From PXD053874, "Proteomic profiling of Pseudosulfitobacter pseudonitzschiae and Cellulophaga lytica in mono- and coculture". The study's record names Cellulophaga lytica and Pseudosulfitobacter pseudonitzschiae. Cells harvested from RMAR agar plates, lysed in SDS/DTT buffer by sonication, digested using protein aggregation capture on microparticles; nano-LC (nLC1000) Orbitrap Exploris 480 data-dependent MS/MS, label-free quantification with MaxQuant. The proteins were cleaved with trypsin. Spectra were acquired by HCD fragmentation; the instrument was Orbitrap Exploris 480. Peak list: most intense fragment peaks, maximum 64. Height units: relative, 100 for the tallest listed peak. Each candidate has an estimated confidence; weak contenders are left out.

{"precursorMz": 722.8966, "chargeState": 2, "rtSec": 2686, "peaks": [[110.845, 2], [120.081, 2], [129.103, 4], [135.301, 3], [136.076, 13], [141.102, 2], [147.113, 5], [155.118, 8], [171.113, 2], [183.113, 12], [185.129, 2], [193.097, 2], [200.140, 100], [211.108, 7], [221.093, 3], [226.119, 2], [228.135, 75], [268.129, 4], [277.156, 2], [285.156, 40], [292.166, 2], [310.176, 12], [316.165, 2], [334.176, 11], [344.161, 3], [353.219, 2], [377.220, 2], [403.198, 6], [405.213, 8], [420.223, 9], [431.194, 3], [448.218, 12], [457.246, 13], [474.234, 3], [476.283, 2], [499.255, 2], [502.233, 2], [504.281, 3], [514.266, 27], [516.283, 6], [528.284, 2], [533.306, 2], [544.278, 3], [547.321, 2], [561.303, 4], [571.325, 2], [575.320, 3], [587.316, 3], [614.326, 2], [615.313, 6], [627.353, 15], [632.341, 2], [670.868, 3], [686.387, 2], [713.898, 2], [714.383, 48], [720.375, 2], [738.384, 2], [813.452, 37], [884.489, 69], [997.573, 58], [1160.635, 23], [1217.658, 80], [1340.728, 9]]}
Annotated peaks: 147.113 = y1, 310.176 = y2, 457.246 = y3, 514.266 = y4, 627.353 = y5, 714.383 = y6, 813.452 = y7, 884.489 = y8, 997.573 = y9, 1160.635 = y10, 1217.658 = y11, 228.135 = b2, 285.156 = b3, 448.218 = b4, 561.303 = b5, 632.341 = b6, 129.103 = y1-H2O, 292.166 = y2-H2O, 211.108 = b2-NH3, 268.129 = b3-NH3, 431.194 = b4-NH3, 544.278 = b5-NH3, 614.326 = b6-H2O, 615.313 = b6-NH3, 200.140 = a2, 420.223 = a4, 533.306 = a5, 171.113 = int LG, 185.129 = int LA, 193.097 = int GY-CO, 221.093 = int GY, 277.156 = int YL, 334.176 = int LGY, 405.213 = int GYLA, 120.081 = imm. F, 136.076 = imm. Y
Candidate peptides: {"NLGYLAVSLGFYK": "very strong, 99%"}
Chemical formula: C70H105N15O18 | Monoisotopic mass: 1443.7762 Da | Error: +1.7 ppm | Matched intensity: 88% | Protein: Cystathionine gamma-lyase (Celly_3025, F0RCW0) | Species: Cellulophaga lytica